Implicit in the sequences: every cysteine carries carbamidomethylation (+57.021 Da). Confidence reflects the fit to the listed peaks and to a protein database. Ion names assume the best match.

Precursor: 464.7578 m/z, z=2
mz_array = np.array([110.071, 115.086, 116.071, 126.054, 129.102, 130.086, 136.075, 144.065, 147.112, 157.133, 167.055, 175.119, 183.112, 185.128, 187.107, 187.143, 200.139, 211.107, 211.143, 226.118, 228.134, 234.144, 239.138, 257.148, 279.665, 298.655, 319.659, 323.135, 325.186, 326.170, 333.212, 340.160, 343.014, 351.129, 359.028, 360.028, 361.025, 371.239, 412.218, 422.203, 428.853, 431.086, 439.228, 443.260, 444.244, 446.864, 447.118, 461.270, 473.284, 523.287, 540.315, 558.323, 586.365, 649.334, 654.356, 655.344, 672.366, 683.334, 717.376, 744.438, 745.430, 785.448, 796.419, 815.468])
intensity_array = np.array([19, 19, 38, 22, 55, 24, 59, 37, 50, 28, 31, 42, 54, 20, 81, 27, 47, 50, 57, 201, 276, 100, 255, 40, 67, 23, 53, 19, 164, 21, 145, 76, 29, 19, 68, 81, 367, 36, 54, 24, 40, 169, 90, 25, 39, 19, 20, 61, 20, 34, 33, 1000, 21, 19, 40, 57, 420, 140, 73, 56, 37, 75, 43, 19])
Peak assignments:
- 116.071: a1
- 129.102: y1-H2O
- 130.086: y1-NH3
- 144.065: b1
- 147.112: y1
- 187.107: internal VS
- 200.139: internal IN-CO
- 226.118: internal PQ
- 228.134: internal IN
- 234.144: y2
- 239.138: b2-H2O
- 257.148: b2
- 279.665: y5^2
- 325.186: internal INP
- 333.212: y3
- 340.160: internal NPQ
- 412.218: internal PQVS
- 439.228: internal NPQV
- 443.260: y4-H2O
- 444.244: y4-NH3
- 461.270: y4
- 540.315: y5-H2O
- 558.323: y5
- 654.356: y6-H2O
- 655.344: y6-NH3
- 672.366: y6
- 785.448: y7
Call: [+42.0106]-TINPQVSK [0.99]
Molecular formula: C40H69N11O14; Protein: Mammaglobin-A (SCGB2A2, Q13296); Organism: Homo sapiens

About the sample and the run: Sample species: Homo sapiens. The proteins were cleaved with trypsin. Method used for fragmentation: HCD.